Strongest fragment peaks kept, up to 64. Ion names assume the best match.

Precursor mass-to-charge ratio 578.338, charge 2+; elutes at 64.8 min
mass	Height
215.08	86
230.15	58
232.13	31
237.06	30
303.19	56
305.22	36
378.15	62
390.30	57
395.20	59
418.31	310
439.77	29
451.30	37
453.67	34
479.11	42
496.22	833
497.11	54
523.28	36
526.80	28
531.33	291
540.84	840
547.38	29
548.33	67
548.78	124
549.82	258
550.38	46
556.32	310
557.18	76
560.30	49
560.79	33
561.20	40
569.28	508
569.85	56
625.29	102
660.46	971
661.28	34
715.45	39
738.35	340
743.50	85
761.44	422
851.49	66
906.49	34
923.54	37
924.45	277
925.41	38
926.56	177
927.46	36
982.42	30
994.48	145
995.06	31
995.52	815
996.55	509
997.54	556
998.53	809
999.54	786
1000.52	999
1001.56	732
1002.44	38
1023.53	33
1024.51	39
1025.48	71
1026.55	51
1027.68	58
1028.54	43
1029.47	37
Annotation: y2 = 232.13, y3 = 395.20, y4 = 496.22, y5 = 625.29, y6 = 738.35, b1 = 418.31, b2 = 531.33, b3 = 660.46, b4 = 761.44, b5 = 924.45, b6++ = 540.84, y2-NH3 = 215.08, y3-NH3 = 378.15, y4-NH3 = 479.11, b4-H2O = 743.50, b5-H2O = 906.49, a1 = 390.30, precursor-H2O++ = 569.28, y4 iso1 = 497.11, b3 iso1 = 661.28, b5 iso1 = 925.41
Sequence: [+304.2071]-LLETYRG
How sure: 99%
Other candidates: -
Chemical formula: C46[13C]7H87N11[15N]2O15 | Calculated mass: 1154.6620 Da | Share of listed intensity explained: 42% | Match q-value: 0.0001 | Precursor neutral mass: 1154.661 Da

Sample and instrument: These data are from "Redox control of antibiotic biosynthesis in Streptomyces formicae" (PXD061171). The sample was prepared from Streptomyces formicae. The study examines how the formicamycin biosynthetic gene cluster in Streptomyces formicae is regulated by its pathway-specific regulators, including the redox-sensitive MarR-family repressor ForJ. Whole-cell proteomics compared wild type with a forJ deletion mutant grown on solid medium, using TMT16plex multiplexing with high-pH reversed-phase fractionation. Sample conditions: material: whole-cell biomass; medium: SFM agar; time: 5 days growth. The protease used was trypsin. Precursors were fragmented using CID; instrument: Orbitrap Eclipse. Fragment tolerance: 0.5 m/z.